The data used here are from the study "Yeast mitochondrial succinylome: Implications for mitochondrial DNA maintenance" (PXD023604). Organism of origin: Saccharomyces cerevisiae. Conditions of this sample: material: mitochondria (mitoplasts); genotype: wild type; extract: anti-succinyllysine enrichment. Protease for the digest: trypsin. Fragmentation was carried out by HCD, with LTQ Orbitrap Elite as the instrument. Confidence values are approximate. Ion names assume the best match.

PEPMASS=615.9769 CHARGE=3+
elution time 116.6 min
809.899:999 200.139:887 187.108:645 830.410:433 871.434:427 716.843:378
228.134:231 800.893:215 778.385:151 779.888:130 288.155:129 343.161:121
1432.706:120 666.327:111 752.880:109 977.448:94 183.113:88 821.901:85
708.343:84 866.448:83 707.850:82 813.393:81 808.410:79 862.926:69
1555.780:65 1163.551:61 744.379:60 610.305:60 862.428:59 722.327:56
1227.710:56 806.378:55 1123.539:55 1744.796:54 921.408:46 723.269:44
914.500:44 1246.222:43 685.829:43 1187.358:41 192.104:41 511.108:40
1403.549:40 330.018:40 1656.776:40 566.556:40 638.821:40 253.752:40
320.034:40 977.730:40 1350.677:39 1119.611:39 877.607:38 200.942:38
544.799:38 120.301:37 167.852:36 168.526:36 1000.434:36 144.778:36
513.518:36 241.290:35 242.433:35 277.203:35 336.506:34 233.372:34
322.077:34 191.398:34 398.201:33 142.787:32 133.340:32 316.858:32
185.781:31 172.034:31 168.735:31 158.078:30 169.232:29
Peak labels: y(2) = 187.108 | y(3) = 288.155 | y(7) = 806.378 | y(8) = 921.408 | y(10) = 1163.551 | y(11)²⁺ = 638.821 | y(13)²⁺ = 752.880 | y(14)²⁺ = 809.899 | y(15)²⁺ = 866.448 | b(2) = 228.134 | b(11) = 1350.677 | b(12)²⁺ = 744.379 | b(13)²⁺ = 779.888 | b(14)²⁺ = 830.410 | y(14)-H2O²⁺ = 800.893 | b(14)-NH3²⁺ = 821.901 | a(2) = 200.139 | p-NH3³⁺ = 610.305 | int IND = 343.161
Best candidate: NINDLLNKDFYHATPA
ID confidence: 99%
Modifications: none
Chemical formula: C83H124N22O26
Error: +1.7 ppm
Cleavages seen: 11 of 15
Protein's organism: Saccharomyces cerevisiae